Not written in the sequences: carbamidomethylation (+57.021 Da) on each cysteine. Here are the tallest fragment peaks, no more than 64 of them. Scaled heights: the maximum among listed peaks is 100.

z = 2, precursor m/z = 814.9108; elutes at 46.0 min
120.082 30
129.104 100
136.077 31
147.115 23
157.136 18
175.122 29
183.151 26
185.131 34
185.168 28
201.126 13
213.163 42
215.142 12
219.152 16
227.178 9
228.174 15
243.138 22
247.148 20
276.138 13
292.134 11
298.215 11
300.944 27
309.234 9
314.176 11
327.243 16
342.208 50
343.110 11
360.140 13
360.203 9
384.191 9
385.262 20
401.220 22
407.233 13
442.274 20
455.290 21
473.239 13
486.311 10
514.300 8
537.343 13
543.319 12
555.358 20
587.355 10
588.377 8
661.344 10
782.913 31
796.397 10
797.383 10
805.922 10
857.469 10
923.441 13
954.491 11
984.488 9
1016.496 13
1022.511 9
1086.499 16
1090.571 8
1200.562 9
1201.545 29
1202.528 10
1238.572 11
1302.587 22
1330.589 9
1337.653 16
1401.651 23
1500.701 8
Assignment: KVVTDYFDM[Oxidation]IPER (very likely)
Molecular formula: C73H113N17O23S; Calculated monoisotopic mass: 1627.7916 Da; Mass error: +9.5 ppm; Intensity explained: 32%; Bonds covered: 10 of 12; Source protein: Pseudouridine synthase (rluB, A0A1D2LJ05); Protein's organism: Brochothrix thermosphacta
Interpreted peaks:
120.082 30 imm. F
129.104 100 unknown
136.077 31 imm. Y
147.115 23 unknown
157.136 18 unknown
175.122 29 y(1)
183.151 26 unknown
185.131 34 unknown
185.168 28 unknown
201.126 13 unknown
213.163 42 unknown
215.142 12 unknown
219.152 16 unknown
227.178 9 unknown
228.174 15 b(2)
243.138 22 unknown
247.148 20 unknown
276.138 13 unknown
292.134 11 unknown
298.215 11 unknown
300.944 27 unknown
309.234 9 b(3)-H2O
314.176 11 unknown
327.243 16 b(3)
342.208 50 unknown
343.110 11 unknown
360.140 13 unknown
360.203 9 unknown
384.191 9 y(3)-NH3
385.262 20 unknown
401.220 22 y(3)
407.233 13 unknown
442.274 20 unknown
455.290 21 unknown
473.239 13 unknown
486.311 10 unknown
514.300 8 y(4)
537.343 13 unknown
543.319 12 b(5)
555.358 20 unknown
587.355 10 unknown
588.377 8 unknown
661.344 10 y(5)
782.913 31 precursor-CH4SO++
796.397 10 unknown
797.383 10 unknown
805.922 10 precursor-H2O++
857.469 10 unknown
923.441 13 y(7)
954.491 11 unknown
984.488 9 unknown
1016.496 13 unknown
1022.511 9 y(8)-CH4SO
1086.499 16 y(8)
1090.571 8 unknown
1200.562 9 unknown
1201.545 29 y(9)
1202.528 10 unknown
1238.572 11 unknown
1302.587 22 y(10)
1330.589 9 unknown
1337.653 16 y(11)-CH4SO
1401.651 23 y(11)
1500.701 8 y(12)

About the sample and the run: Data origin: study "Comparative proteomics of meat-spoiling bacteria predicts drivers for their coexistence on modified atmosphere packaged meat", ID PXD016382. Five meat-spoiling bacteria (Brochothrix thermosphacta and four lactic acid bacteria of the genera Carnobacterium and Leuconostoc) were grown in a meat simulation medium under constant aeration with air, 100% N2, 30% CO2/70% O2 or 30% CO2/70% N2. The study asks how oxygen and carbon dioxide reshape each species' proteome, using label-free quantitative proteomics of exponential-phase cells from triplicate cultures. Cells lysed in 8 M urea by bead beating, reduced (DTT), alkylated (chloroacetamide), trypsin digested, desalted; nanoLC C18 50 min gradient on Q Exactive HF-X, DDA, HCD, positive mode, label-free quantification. Proteolytic enzyme: trypsin. Instrument used: Q Exactive HF-X. Fragmentation used: HCD.